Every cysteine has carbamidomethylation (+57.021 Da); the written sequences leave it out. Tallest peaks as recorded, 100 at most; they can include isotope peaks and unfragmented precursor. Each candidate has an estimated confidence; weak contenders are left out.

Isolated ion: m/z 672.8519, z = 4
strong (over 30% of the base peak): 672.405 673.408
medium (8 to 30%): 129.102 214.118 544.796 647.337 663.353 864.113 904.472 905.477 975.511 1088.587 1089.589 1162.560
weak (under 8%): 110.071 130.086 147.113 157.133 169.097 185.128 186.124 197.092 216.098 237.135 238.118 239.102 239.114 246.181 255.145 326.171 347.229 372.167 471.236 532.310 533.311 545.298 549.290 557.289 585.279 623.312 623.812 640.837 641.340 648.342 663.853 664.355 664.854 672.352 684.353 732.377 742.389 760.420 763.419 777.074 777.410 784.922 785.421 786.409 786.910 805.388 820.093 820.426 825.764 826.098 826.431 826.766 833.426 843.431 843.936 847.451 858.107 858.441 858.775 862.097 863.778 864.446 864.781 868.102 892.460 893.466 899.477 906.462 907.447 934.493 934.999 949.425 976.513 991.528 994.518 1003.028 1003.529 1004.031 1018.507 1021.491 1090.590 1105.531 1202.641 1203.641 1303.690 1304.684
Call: VNFSHVHAIDKHTNLAGSIDNATVK
Confidence in the match: confident
Theoretical neutral mass: 2687.3780 Da
Error: +0.2 ppm
Backbone bonds with an ion: 18 of 24
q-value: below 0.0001
Observed mass: 2687.378 Da
Assignments: 110.071 is imm(H), 129.102 is y1-H2O+, 130.086 is y1-NH3+, 147.113 is y1+, 186.124 is a2+, 197.092 is b2-NH3+, 214.118 is b2+, 216.098 is internal TN, 237.135 is internal HV, 239.114 is internal HT, 246.181 is y2+, 347.229 is y3+, 372.167 is internal FSH, 471.236 is internal FSHV, 532.310 is y5+, 533.311 is y5+ M+1, 544.796 is y11++, 545.298 is y11++ M+1, 585.279 is b5+, 647.337 is y6+, 648.342 is y6+ M+1, 684.353 is b6+, 760.420 is y7+, 784.922 is y15++, 785.421 is y15++ M+1, 825.764 is y23+++, 826.098 is y23+++ M+1, 826.431 is y23+++ M+2, 826.766 is y23+++ M+3, 833.426 is y16-H2O++, 847.451 is y8+, 863.778 is y24+++, 864.113 is y24+++ M+1, 864.446 is y24+++ M+2, 864.781 is y24+++ M+3, 904.472 is y9+, 905.477 is y9+ M+1, 934.493 is y18++, 934.999 is y18++ M+1, 975.511 is y10+, 976.513 is y10+ M+1, 994.518 is y19-NH3++, 1003.028 is y19++, 1003.529 is y19++ M+1, 1004.031 is y19++ M+2, 1088.587 is y11+, 1089.589 is y11+ M+1, 1090.590 is y11+ M+2, 1202.641 is y12+, 1203.641 is y12+ M+1, 1303.690 is y13+, 1304.684 is y13+ M+1
Likely co-fragmented peptide: ALGSNATDVEIEK, charge 2, m/z 673.84; its peaks: 185.128 is b2+, 732.377 is y6+, 1018.507 is y9+, 1105.531 is y10+, 1162.560 is y11+

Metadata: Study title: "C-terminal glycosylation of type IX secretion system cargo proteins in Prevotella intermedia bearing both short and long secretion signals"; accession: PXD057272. Sample source (organism): Prevotella intermedia ATCC 25611 = DSM 20706. Experimental condition: strain: ATCC 25611; medium: brain-heart infusion and tryptic soy broth with hemin, vitamin K and cysteine; time: 24 h growth. The peptides come from proteins digested with trypsin. Measurements were performed with Orbitrap Fusion Lumos as the instrument.